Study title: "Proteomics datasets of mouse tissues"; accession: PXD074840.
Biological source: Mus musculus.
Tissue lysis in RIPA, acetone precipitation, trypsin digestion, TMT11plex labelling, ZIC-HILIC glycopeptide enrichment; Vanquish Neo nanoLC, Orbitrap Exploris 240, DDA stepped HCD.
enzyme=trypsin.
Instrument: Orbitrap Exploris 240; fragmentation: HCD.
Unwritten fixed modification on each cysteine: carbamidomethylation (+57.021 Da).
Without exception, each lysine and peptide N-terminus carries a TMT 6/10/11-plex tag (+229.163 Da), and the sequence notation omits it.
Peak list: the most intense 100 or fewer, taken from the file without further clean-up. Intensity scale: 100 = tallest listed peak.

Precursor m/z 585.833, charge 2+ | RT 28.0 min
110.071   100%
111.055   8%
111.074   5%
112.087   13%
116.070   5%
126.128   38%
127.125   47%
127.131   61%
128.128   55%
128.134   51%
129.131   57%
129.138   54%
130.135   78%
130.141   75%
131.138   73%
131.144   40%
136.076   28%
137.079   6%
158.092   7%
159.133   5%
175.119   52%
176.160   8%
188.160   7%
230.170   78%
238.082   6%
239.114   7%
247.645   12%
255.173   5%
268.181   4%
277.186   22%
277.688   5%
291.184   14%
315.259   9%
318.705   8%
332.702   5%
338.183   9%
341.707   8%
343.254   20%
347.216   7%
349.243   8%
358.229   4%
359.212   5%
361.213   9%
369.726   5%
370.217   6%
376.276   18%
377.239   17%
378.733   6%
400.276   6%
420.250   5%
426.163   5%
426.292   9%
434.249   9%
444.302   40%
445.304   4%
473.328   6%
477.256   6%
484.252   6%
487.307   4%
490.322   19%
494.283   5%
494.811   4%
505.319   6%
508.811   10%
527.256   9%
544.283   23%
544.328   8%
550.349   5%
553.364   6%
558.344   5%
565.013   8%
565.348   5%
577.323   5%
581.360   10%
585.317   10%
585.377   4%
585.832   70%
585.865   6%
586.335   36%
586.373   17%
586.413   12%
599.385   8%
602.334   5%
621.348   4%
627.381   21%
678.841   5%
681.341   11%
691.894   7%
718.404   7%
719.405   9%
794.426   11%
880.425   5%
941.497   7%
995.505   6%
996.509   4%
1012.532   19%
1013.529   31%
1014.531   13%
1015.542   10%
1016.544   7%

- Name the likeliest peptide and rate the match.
  FLHPGSQR
ID confidence: good, 90%

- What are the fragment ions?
  110.071 imm H
230.170 whole tag
130.135 reporter
130.141 reporter
131.138 reporter
585.832 precursor++
127.131 reporter
129.131 reporter
128.128 reporter
129.138 reporter
175.119 y(1)
128.134 reporter
127.125 reporter
131.144 reporter
126.128 reporter
586.335 precursor++ isotope
544.283 y(5)
627.381 b(3)
490.322 b(2)
377.239 b(1)
112.087 imm R-NH3
794.426 y(7)
681.341 y(6)
527.256 y(5)-NH3
599.385 a(3)
349.243 a(1)
158.092 y(1)-NH3
111.074 imm H isotope
577.323 precursor-NH3++

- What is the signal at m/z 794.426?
  m/z 794.426 is assigned as y(7), that is, the last 7 residues (LHPGSQR), charge 1+.

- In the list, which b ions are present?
  b1, b2 and b3.

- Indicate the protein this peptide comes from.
  Glutathione S-transferase A2 (Gsta2, P10648), residues 197 to 204; the same sequence is also encoded elsewhere (other genes: 1).

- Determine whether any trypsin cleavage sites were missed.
  It has none.